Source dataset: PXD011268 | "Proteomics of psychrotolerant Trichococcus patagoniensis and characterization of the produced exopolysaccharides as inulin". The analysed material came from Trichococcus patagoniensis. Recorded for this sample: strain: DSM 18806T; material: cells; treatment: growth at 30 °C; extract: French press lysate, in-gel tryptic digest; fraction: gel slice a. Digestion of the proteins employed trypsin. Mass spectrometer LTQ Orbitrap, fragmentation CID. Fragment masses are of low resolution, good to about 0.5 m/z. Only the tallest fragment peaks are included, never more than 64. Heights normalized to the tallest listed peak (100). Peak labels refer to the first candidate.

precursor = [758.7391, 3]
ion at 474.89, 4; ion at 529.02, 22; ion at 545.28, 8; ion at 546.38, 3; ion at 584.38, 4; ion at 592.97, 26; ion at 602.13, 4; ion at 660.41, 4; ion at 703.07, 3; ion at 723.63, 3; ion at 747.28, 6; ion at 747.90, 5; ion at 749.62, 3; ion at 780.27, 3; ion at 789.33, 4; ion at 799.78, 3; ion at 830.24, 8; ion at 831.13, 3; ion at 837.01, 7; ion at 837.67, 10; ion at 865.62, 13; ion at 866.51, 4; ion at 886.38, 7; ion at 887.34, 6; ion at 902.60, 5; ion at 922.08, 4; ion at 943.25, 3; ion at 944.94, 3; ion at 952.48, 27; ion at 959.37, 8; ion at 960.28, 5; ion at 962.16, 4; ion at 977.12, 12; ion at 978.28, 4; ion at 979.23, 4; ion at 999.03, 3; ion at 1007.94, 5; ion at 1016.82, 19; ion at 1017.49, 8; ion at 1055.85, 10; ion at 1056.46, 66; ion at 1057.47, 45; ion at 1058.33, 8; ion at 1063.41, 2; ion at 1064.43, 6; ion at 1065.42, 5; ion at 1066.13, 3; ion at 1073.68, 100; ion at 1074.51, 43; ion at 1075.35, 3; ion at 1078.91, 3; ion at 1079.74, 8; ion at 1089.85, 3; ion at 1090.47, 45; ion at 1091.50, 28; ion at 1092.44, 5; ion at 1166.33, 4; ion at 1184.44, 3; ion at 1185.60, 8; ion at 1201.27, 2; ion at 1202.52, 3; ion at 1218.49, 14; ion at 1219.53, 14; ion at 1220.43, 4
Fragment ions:
y5 545.28
y7 789.33
y10 1056.46
y10 2+ 529.02
y11 2+ 592.97
y15 2+ 837.01
y16 2+ 886.38
y17 2+ 952.48
y18 2+ 1016.82
y19 2+ 1073.68
b5 602.13
b7 830.24
b9 1090.47
b10 1218.49
b15 2+ 865.62
y5 isotope 546.38
b7 isotope 831.13
y10 isotope 1057.47
b9 isotope 1091.50
Interpretation: KNEMVNNFIKPGLEDLAVSR
Conf.: 0.99
Modifications: none
Elemental formula: C99H164N28O31S
Share of listed intensity explained: 63%
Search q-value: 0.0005
From protein: Methionine--tRNA ligase (metG, A0A2T5IPC9)
Residues: 200-219
Measured neutral mass: 2273.195 Da
Residues whose order the peaks leave open: F8-I9, P11-L13, E14-D15, L16-R20